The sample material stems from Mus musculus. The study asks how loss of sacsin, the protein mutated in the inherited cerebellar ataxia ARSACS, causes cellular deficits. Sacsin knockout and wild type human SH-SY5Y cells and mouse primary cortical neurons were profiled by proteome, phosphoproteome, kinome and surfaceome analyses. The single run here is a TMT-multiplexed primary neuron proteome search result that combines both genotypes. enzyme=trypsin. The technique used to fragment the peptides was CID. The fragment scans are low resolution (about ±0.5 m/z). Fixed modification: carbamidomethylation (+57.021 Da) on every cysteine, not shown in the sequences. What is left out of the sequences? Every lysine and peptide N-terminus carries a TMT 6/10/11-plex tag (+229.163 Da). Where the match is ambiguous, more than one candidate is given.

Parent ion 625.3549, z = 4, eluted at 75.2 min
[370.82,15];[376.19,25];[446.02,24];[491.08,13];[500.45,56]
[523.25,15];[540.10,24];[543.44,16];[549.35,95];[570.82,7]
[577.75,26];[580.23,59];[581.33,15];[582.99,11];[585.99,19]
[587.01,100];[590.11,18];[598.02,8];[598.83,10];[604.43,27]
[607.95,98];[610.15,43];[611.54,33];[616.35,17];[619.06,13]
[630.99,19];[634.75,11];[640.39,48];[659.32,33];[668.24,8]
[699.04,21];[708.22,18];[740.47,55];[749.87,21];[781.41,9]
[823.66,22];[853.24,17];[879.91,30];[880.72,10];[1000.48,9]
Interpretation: TKPLWHNYFLCGFK (prob. 99%)
PTMs: only the fixed ones
Mass error: -0.3 ppm
Intensity explained: 63%
Backbone bonds with an ion: 9 of 13
Protein's organism: Mus musculus
Measured neutral mass: 2497.390 Da
Marked peaks:
m/z 370.82: y4^2+
m/z 376.19: y1
m/z 446.02: b7^3+
m/z 500.45: b8^3+
m/z 523.25: y2
m/z 549.35: b9^3+
m/z 580.23: y3
m/z 581.33: y3 M+1
m/z 587.01: b10^3+
m/z 604.43: y12^3+
m/z 611.54: b6^2+
m/z 640.39: b11^3+
m/z 659.32: b12^3+ or b7-H2O^2+
m/z 668.24: b7^2+
m/z 740.47: y4
m/z 749.87: b8^2+
m/z 823.66: b9^2+
m/z 853.24: y5
m/z 879.91: b10^2+
m/z 1000.48: y6